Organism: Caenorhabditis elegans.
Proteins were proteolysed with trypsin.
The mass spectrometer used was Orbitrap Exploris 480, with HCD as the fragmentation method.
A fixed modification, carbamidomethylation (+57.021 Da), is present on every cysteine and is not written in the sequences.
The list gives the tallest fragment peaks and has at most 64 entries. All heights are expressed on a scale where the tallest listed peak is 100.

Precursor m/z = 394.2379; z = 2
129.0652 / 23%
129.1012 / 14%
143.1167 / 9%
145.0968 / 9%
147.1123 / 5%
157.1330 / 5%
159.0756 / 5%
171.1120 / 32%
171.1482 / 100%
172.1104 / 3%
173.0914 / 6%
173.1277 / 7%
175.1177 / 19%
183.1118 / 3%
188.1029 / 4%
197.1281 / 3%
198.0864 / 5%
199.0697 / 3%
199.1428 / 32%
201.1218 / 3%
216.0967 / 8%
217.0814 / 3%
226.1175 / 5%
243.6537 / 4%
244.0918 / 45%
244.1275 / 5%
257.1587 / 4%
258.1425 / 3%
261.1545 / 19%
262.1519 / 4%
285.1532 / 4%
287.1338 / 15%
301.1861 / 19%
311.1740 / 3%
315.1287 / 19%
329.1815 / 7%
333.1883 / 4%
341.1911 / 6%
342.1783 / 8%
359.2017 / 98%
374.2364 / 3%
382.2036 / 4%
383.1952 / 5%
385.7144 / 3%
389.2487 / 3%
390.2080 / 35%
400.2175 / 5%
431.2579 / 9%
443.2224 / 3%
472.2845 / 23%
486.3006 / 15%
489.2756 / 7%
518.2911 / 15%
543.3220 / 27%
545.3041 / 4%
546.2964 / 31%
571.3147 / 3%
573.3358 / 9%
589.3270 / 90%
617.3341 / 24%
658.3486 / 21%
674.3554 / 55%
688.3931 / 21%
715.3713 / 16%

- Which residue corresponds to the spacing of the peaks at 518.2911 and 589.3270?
  Between the peaks lies a gap of 71.0359, matching alanine (A), for which the residue mass is 71.0371.

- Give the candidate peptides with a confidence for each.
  {"VVASGLNK": "secure"}

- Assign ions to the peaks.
  147.1123 -> y1 | 261.1545 -> y2 | 374.2364 -> y3 | 431.2579 -> y4 | 518.2911 -> y5 | 589.3270 -> y6 | 688.3931 -> y7 | 199.1428 -> b2 | 129.1012 -> y1-H2O | 244.1275 -> y2-NH3 | 571.3147 -> y6-H2O | 171.1482 -> a2 | 198.0864 -> int. ASG-H2O | 216.0967 -> int. ASG | 258.1425 -> int. VAS | 285.1532 -> int. GLN | 329.1815 -> int. ASGL

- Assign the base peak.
  m/z 171.1482 is assigned as a2, that is, the first 2 residues (VV), charge 1+, minus CO.

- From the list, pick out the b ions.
  b2.